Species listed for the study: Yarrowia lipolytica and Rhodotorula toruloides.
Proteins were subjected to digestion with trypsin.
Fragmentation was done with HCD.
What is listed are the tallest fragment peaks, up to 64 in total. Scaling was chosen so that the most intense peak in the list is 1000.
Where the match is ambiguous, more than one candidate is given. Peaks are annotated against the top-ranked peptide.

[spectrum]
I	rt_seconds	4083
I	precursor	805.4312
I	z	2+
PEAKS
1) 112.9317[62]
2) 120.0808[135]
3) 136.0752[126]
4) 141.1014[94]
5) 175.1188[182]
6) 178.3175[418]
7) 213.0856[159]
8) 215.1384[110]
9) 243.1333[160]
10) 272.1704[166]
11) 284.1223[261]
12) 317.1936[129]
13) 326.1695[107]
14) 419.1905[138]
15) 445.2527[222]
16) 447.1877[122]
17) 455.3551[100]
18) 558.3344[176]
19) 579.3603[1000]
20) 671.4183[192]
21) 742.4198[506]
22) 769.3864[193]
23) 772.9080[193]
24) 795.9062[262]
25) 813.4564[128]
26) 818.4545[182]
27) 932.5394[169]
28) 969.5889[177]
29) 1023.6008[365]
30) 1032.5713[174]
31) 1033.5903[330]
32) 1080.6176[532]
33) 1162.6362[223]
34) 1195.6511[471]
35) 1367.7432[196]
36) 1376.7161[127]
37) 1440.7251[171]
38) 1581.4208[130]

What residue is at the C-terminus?
R, arginine.

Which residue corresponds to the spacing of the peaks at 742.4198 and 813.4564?
Delta = 71.0366; match: alanine (A) (residue mass 71.0371).

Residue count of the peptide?
Its length is 15 residues.

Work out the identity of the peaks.
* 175.1188 = y(1)
* 272.1704 = y(2)
* 579.3603 = y(5)
* 742.4198 = y(6)
* 813.4564 = y(7)
* 1023.6008 = y(9)
* 1080.6176 = y(10)
* 1195.6511 = y(11)
* 1367.7432 = y(13)
* 243.1333 = b(2)
* 326.1695 = b(3)-18
* 215.1384 = a(2)
* 136.0752 = imm(Y)

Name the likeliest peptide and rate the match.
LETADGPLAYPPLPR, probability 99%

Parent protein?
PX domain-containing protein (AAT19DRAFT_12036, A0A2T0AF50, Rhodotorula toruloides), residues 1217 to 1231.

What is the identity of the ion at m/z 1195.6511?
That's y(11) at m/z 1195.6511, in other words the last 11 residues (DGPLAYPPLPR), charge 1+.

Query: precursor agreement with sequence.
Computed m/z 805.4329, giving -2.1 ppm error.

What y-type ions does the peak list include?
y1, y2, y5, y6, y7, y9, y10, y11 and y13.